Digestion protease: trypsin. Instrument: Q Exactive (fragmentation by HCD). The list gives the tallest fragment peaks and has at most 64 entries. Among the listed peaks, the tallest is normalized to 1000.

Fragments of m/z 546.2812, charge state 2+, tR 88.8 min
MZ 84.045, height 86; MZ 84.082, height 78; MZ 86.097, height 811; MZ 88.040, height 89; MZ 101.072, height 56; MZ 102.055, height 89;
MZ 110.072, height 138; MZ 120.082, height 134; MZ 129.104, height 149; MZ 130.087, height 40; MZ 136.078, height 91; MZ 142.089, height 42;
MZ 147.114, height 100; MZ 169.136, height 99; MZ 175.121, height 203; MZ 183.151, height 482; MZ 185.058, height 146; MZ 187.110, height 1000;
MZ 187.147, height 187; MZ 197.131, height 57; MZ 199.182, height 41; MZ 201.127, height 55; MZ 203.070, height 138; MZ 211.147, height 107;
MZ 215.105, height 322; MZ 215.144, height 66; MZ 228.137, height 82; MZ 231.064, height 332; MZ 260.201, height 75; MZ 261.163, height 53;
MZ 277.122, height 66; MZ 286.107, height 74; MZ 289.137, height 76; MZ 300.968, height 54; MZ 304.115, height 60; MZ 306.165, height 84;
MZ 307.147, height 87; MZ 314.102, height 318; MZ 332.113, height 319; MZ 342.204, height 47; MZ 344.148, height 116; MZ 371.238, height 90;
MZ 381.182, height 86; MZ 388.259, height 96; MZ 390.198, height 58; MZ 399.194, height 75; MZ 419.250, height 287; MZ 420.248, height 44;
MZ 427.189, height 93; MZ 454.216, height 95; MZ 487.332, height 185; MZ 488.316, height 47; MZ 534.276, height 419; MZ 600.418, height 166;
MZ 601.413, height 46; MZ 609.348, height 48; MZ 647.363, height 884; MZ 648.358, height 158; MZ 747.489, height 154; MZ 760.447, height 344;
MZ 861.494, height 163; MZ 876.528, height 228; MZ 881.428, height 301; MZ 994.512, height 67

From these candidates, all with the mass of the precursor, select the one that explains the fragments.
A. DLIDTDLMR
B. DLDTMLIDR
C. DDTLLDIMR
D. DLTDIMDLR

C

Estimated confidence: 0.99
Fragment ions:
y(1) 175.12
y(2) 306.17
y(3) 419.25
y(4) 534.28
y(5) 647.36
y(6) 760.45
y(7) 861.49
b(2) 231.06
b(3) 332.11
y(2)-17 289.14
b(3)-18 314.10
b(4)-18 427.19
a(1) 88.04
a(2) 203.07
a(3) 304.12
int LLD 342.20
immonium L/I 86.10